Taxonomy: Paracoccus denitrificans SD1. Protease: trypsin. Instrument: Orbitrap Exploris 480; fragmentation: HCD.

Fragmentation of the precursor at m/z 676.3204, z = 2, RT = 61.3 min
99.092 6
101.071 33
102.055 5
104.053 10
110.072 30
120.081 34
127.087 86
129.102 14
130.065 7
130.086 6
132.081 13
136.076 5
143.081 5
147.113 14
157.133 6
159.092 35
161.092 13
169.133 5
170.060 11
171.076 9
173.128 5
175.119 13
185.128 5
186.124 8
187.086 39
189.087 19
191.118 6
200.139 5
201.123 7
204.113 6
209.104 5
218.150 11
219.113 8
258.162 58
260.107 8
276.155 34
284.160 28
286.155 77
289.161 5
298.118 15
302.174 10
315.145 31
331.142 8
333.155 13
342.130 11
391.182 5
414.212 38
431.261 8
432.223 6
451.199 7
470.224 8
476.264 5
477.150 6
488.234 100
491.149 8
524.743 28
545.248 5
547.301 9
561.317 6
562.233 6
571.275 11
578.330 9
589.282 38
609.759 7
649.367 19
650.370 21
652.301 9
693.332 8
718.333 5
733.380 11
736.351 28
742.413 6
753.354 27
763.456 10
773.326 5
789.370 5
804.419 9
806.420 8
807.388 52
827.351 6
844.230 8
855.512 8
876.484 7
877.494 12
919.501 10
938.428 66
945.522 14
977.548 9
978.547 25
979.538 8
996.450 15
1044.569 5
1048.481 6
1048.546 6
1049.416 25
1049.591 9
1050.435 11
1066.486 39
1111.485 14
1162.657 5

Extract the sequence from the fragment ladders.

The neutral mass is 1350.626 Da for the 2+ precursor at m/z 676.3204.

y ions in order from the C-terminus, measured from water plus a proton (19.018):
y1 147.113: +128.095 = K
y2 276.155: +129.042 = E
y3 391.182: +115.027 = D
y4 488.234: +97.052 = P
y5 589.282: +101.048 = T
y6 736.351: +147.069 = F
y7 807.388: +71.037 = A
y8 938.428: +131.040 = M
y9 1066.486: +128.058 = Q
What remains between the final y ion and the whole peptide (MH+)? 285.15 = a gap that may be E + R, or V + W (this step gives no order)

b series, read from the N-terminus, starting from a proton (1.007):
b2 286.155: +285.148 = a gap that may be E + R, or V + W (this step gives no order)
b3 414.212: +128.057 = Q

So far the sequence reads <gap 285.148>QMAFTPDEK, with masses in place of the unread parts.

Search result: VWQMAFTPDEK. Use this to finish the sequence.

Gap 285.148 -> VW (285.148)
Total: 1350.628 Da calculated, 1350.626 Da from the precursor.

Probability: 99%
Peak annotations:
101.071 imm Q
102.055 imm E
104.053 imm M
120.081 imm F
129.102 y1-H2O
130.086 y1-NH3
147.113 y1
159.092 imm W
191.118 int(AF-CO)
219.113 int(AF)
258.162 a2
260.107 int(QM)
276.155 y2
286.155 b2
315.145 int(WQ)
331.142 int(QMA)
342.130 int(PDE)
391.182 y3
414.212 b3
451.199 int(MAFT)
470.224 y4-H2O
488.234 y4
524.743 y9-H2O²⁺
571.275 y5-H2O
589.282 y5
718.333 y6-H2O
736.351 y6
789.370 y7-H2O
807.388 y7
938.428 y8
1048.481 y9-H2O
1066.486 y9
Probably mixed in: TSLATNIAFNVAK (2+), giving b2 189.087, y2 218.150, b3 302.174, y4 431.261, y5 578.330, y6 649.367